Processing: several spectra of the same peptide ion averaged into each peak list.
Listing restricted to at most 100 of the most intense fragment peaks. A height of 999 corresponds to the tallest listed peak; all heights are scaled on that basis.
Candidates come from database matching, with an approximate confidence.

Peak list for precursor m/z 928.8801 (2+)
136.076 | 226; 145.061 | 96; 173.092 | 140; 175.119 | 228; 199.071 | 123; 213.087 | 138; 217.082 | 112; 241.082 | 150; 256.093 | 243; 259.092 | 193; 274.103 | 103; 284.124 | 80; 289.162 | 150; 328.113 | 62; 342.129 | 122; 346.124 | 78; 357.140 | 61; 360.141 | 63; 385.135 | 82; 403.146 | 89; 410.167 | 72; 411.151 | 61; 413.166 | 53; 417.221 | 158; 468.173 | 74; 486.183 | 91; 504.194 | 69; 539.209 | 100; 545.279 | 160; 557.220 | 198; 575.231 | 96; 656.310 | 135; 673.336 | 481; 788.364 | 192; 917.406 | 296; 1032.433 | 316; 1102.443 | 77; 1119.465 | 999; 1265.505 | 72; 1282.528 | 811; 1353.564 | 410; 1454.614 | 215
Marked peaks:
175.119 y1
289.162 y2
417.221 y3
545.279 y4
673.336 y5
788.364 y6
917.406 y7
1032.433 y8
1119.465 y9
1282.528 y10
1353.564 y11
1454.614 y12
145.061 b2
274.103 b3
403.146 b4
504.194 b5
575.231 b6
656.310 y5-17
1102.443 y9-17
1265.505 y10-17
256.093 b3-18
385.135 b4-18
486.183 b5-18
557.220 b6-18
173.092 int TA
199.071 int SE-18
217.082 int SE
241.082 int EE-18
259.092 int EE
328.113 int SEE-18
342.129 int EET-18
346.124 int SEE
360.141 int EET
136.076 imm(Y)
Proposed sequence: GSEETAYSDEDQQQNR
Certainty: confident
Modified residues: none
Chemical formula: C72H109N23O35
Calculated mass: 1855.7456 Da
Order taken from the database: G1-S2

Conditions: Sample: Escherichia coli. Fragmented by HCD.